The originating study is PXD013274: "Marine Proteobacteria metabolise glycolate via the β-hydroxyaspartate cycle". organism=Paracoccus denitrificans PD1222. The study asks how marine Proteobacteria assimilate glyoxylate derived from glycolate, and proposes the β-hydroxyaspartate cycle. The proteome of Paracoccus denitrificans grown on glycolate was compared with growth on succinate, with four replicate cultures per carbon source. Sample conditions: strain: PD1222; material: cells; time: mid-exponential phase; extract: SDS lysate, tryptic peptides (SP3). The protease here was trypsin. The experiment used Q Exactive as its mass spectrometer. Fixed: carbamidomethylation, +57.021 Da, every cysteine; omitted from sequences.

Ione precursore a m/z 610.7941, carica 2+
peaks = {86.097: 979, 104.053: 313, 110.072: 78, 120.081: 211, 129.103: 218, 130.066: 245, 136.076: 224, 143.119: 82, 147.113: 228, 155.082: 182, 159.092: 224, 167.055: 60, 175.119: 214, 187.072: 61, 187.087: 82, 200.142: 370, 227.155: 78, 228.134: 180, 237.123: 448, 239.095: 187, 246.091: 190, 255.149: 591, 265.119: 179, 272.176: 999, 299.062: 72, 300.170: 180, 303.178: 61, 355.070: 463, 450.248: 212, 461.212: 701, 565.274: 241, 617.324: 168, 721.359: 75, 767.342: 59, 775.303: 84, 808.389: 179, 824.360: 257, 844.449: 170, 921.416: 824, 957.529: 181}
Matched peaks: 147.11 (y1) | 767.34 (y6) | 824.36 (y7) | 921.42 (y8) | 461.21 (y8 2+) | 300.17 (b2) | 129.10 (y1-H2O) | 272.18 (a2) | 155.08 (internal-PG) | 86.10 (imm. L/I) | 104.05 (imm. M) | 159.09 (imm. W)
Interpretation: WLPGLCSMEK (strong, 90%)
Elemental formula: C54H85N13O15S2
Theoretical neutral mass: 1219.5730 Da
Precursor error: +0.6 ppm
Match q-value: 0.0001
From protein: Acyl-CoA dehydrogenase domain protein (Pden_4480, A1BAK0)
Position in protein: 109-118
Organism: Paracoccus denitrificans
Precursor neutral mass: 1219.574 Da
Further peaks fit a co-eluting peptide: MNIDASSSTDSGVDFGAR [z=3] - 175.12 (y1) | 246.09 (b2) | 303.18 (y3) | 450.25 (y4) | 565.27 (y5) | 721.36 (y7) | 808.39 (y8)